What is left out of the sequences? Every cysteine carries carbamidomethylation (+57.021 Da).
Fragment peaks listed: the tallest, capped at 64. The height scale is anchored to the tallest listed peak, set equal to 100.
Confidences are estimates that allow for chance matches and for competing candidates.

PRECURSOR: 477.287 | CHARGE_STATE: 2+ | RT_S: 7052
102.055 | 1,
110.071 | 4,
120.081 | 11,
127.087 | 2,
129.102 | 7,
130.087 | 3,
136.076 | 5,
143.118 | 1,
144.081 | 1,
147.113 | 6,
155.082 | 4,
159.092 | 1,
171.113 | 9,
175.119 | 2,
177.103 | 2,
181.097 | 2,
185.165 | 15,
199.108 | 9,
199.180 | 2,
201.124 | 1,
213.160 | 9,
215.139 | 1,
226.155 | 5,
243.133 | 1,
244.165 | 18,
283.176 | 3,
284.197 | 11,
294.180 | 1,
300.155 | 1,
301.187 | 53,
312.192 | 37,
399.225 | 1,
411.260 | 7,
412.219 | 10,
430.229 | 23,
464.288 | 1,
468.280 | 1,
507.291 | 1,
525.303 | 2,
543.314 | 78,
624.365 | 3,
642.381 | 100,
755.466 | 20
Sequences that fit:
- [Formyl]-GLLVLEGPK: fairly confident
Modified residues: formylation on the N-terminus; Calculated monoisotopic mass: 952.5593 Da; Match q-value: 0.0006; Organism: Mus musculus; Order taken from the database: G1-L2
Labelled peaks: imm. E 102.055, int(GP-CO) 127.087, y(1)-H2O 129.102, y(1)-NH3 130.087, y(1) 147.113, int(GP) 155.082, a(2) 171.113, b(2)-H2O 181.097, int(LV-CO) 185.165, b(2) 199.108, int(LV) 213.160, int(LE-CO) 215.139, y(2)-H2O 226.155, int(LE) 243.133, y(2) 244.165, y(3)-H2O 283.176, a(3) 284.197, b(3)-H2O 294.180, int(LEG) 300.155, y(3) 301.187, b(3) 312.192, int(VLEG) 399.225, b(4) 411.260, y(4)-H2O 412.219, y(4) 430.229, parent-H2O++ 468.280, y(5)-H2O 525.303, y(5) 543.314, y(6)-H2O 624.365, y(6) 642.381, y(7) 755.466

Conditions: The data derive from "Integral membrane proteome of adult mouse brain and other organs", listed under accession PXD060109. The sample is from Mus musculus. Experimental condition: genotype: wild type; material: kidney; extract: integral membrane fraction (carbonate-extracted); time: adult. Proteolytic enzyme: trypsin.